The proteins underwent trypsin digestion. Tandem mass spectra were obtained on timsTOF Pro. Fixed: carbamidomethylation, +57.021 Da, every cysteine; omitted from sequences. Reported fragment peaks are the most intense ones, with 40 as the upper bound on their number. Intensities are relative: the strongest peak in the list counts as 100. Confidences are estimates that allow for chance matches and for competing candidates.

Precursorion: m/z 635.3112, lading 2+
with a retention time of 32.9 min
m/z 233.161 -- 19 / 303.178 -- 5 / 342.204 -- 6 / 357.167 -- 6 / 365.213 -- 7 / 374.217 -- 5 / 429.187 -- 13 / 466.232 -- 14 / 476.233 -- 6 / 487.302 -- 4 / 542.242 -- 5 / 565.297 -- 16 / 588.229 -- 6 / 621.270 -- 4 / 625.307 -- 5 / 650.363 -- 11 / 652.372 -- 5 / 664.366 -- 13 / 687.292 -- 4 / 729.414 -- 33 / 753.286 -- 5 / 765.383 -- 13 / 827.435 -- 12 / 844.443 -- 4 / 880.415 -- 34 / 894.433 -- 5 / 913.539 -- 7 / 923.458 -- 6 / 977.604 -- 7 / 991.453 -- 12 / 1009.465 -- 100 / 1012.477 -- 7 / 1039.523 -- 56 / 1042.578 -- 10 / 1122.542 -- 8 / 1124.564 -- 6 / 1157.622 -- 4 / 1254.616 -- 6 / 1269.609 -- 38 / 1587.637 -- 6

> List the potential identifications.
- FIEDDYLAAGR	99%

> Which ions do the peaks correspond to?
1009.465 y9, 1269.609 prec, 880.415 y8, 233.161 a2, 765.383 y7, 991.453 y9-H2O, 650.363 y6, 1122.542 y10, 303.178 y3, 374.217 y4, 487.302 y5

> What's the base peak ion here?
m/z 1009.465 is y9: the last 9 residues (EDDYLAAGR), charge 1+.